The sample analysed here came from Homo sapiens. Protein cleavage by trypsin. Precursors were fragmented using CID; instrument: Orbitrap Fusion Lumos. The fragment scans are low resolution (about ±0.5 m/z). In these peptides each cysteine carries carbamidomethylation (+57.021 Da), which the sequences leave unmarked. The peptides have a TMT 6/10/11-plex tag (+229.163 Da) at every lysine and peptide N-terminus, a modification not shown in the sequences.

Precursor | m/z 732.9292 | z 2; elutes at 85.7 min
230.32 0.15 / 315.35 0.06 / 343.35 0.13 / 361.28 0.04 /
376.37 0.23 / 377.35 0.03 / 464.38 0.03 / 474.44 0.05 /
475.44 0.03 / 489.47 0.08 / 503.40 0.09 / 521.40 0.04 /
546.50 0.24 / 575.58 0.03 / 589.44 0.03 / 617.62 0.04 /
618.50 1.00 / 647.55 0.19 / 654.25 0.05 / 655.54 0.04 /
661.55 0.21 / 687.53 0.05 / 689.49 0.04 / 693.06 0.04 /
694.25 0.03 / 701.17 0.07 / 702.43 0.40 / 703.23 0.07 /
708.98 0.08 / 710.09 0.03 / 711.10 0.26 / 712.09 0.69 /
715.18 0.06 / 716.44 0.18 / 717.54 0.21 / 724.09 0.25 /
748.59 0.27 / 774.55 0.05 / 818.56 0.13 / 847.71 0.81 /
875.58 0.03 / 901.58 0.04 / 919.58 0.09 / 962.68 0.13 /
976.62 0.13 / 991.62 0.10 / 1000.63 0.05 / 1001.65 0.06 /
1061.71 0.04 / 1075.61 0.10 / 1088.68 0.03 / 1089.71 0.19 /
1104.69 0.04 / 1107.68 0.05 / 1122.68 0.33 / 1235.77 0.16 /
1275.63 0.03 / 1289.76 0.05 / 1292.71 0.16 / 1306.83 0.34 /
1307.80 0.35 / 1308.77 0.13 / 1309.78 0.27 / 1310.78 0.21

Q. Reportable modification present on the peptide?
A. No reportable modification.

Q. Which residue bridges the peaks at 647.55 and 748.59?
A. Gap 101.04: threonine (T), residue mass 101.05.

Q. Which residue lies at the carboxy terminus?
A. Lysine, symbol K.

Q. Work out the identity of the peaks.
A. 376.37 [y1]; 489.47 [y2]; 546.50 [y3]; 647.55 [y4]; 748.59 [y5]; 847.71 [y6]; 962.68 [y7]; 1122.68 [y8]; 343.35 [b1]; 503.40 [b2]; 618.50 [b3]; 717.54 [b4]; 818.56 [b5]; 919.58 [b6]; 976.62 [b7]; 1089.71 [b8]; 1104.69 [y8-H2O]; 901.58 [b6-H2O]; 315.35 [a1]; 689.49 [a4]; 1061.71 [a8]; 724.09 [prec-H2O(2+)]; 377.35 [y1 iso1]

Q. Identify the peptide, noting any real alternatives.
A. LCDVTTGLK (prob. 99%)

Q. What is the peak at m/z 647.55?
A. What appears at m/z 647.55 is y4, namely the last 4 residues (TGLK), charge 1+.

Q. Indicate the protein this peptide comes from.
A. Cilia- and flagella-associated protein 97 (CFAP97, Q9P2B7), residues 103 to 111.

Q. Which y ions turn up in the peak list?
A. y1, y2, y3, y4, y5, y6, y7 and y8.